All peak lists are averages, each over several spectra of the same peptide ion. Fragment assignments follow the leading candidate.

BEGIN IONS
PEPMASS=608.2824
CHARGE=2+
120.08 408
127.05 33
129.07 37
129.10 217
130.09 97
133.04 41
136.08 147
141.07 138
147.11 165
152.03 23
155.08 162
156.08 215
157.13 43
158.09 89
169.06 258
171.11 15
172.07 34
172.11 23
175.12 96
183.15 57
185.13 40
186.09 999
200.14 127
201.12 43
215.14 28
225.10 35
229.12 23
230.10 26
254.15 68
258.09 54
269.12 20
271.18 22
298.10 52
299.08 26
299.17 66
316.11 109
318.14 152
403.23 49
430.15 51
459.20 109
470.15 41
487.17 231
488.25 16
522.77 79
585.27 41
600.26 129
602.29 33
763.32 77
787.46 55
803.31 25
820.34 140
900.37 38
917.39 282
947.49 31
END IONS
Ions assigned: 133.04 [Imm-C(cam)]; 136.08 [Imm-Y]; 155.08 [int(PG)]; 156.08 [y1]; 158.09 [a2]; 169.06 [b2-NH3]; 171.11 [int(LG)]; 172.07 [int(GN)]; 186.09 [b2]; 271.18 [a3]; 298.10 [y2-H2O]; 299.17 [b3]; 316.11 [y2]; 318.14 [int(PGY)]; 430.15 [y3]; 459.20 [y8++]; 470.15 [y4-NH3]; 487.17 [y4]; 488.25 [int(PGYLG)]; 600.26 [y5]; 602.29 [int(PGYLGN)]; 763.32 [y6]; 803.31 [y7-NH3]; 820.34 [y7]; 900.37 [y8-NH3]; 917.39 [y8]
Rank 1: ANLPGYLGNC[Carbamidomethyl]H
Confidence: 0.99
Modified residues: carbamidomethylation on C10
Formula: C52H78N16O16S
Calculated mass: 1214.5502 Da
Explained intensity: 63%
Bond coverage: 9 of 10
Taxon: Escherichia coli

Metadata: In terms of species, the sample is from Escherichia coli. For these spectra the fragmentation method was HCD.